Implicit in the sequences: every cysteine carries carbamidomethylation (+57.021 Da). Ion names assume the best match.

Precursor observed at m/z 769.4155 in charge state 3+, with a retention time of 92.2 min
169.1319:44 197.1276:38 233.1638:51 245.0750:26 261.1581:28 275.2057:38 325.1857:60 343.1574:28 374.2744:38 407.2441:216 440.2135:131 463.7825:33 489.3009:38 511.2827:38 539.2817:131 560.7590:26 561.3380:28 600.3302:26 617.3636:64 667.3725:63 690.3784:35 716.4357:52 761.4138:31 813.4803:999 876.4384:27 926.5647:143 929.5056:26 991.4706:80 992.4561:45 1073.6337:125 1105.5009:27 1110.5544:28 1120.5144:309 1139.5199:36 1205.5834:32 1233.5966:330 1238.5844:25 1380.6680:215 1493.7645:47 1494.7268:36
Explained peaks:
y2 +KK	275.2057
y3 +V	374.2744
y4 +D	489.3009
y5 +Q	617.3636
y6 +V	716.4357
y7 +P	813.4803
y7^2	407.2441
y8 +I	926.5647
y8^2	463.7825
y9 +F	1073.6337
b5	561.3380
b6 +E	690.3784
b7 +A	761.4138
b8 +D	876.4384
b9 +D	991.4706
b10 +E	1120.5144
b10^2	560.7590
b11 +L	1233.5966
b12 +F	1380.6680
b13 +I	1493.7645
y5-NH3	600.3302
internal PV-CO	169.1319
internal PV	197.1276
internal LF-CO	233.1638
internal DE	245.0750
internal LF	261.1581
internal PVQ	325.1857
internal VQD	343.1574
internal PVQD	440.2135
internal PVQDV	539.2817
internal PVQDVK	667.3725
Interpretation: KLGYVEADDELFIPVQDVKK
Assignment confidence: 0.99
Mods: none
Calculated mass: 2305.2206 Da
Mass error: +1.8 ppm
Bonds covered: 14 of 19
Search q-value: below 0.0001
From protein: Ribonuclease J (rnj, A0ABN3ZBL5)
Residues: 269-288
Measured neutral mass: 2305.225 Da
Residues whose order the peaks leave open: K1-V5

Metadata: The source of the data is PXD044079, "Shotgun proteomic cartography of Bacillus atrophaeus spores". The material is from Bacillus atrophaeus ATCC 9372. Recorded for this sample: strain: ATCC 9372; material: spores; extract: SDS-PAGE single band, trypsin digest. The digesting enzyme was trypsin. Instrument = Q Exactive HF.